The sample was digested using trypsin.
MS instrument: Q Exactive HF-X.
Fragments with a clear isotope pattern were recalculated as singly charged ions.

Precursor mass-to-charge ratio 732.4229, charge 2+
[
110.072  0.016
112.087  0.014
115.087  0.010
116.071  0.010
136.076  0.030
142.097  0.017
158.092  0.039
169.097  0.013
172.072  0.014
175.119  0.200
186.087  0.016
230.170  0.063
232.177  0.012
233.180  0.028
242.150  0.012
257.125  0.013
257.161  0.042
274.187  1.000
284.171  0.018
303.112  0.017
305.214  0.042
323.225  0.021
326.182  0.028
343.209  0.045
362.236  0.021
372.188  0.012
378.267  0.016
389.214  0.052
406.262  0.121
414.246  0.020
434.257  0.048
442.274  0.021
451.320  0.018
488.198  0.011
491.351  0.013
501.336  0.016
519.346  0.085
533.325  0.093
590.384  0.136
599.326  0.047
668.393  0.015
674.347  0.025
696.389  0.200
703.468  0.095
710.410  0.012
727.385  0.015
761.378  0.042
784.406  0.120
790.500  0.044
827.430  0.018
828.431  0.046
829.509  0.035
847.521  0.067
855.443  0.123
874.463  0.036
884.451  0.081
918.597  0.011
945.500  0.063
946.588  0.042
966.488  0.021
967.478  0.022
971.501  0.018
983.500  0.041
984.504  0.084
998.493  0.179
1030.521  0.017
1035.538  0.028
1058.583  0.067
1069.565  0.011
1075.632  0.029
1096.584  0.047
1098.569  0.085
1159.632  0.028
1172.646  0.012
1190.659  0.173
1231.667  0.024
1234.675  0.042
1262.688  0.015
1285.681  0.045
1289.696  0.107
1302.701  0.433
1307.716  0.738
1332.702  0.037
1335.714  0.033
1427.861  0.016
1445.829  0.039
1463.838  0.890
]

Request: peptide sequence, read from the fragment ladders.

Precursor m/z 732.4229, charge 2+, neutral mass 1462.831 Da.

y ions, from the C-terminus, starting at water plus a proton (19.018):
y1 175.119: +156.101 = R
y2 274.187: +99.068 = V
y3 389.214: +115.027 = D
y? 674.347: +285.133 = possibly E + R, or V + W
y? 761.378: +87.031 = S
y? 874.463: +113.085 = L/I
y? 945.500: +71.037 = A
y? 1058.583: +113.083 = L/I
Between the last y ion and the whole peptide (MH+): 405.26 = T with the terminal +304.21

b ladder (N-terminus first), start = proton (1.007):
b1 406.262: +405.255 = T with the terminal +304.21
b2 519.346: +113.084 = L/I
b3 590.384: +71.038 = A
b4 703.468: +113.084 = L/I
b5 790.500: +87.032 = S
b6 847.521: +57.021 = G
b7 946.588: +99.067 = V
b8 1075.632: +129.044 = E
b9 1190.659: +115.027 = D
From the last b ion up to MH+ less water: 255.17 = possibly R + V

So the match is [+304.2071]-TIALSGVEDVR, and its mass works out to 1462.832 Da. The masses do not tell L from I, so that choice is not read from the ladders.

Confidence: 99%
Assigned peaks: {"112.087": "R-17 immonium", "158.092": "y_1-17", "175.119": "y_1", "257.161": "y_2-17", "274.187": "y_2", "305.214": "cleaved tag", "372.188": "y_3-17", "378.267": "a_1", "389.214": "y_3", "406.262": "b_1", "491.351": "a_2", "501.336": "b_2-18", "519.346": "b_2", "590.384": "b_3", "674.347": "y_6", "703.468": "b_4", "761.378": "y_7", "790.500": "b_5", "829.509": "b_6-18", "847.521": "b_6", "874.463": "y_8", "918.597": "a_7", "945.500": "y_9", "946.588": "b_7", "1058.583": "y_10", "1075.632": "b_8", "1172.646": "b_9-18", "1190.659": "b_9", "1463.838": "prec"}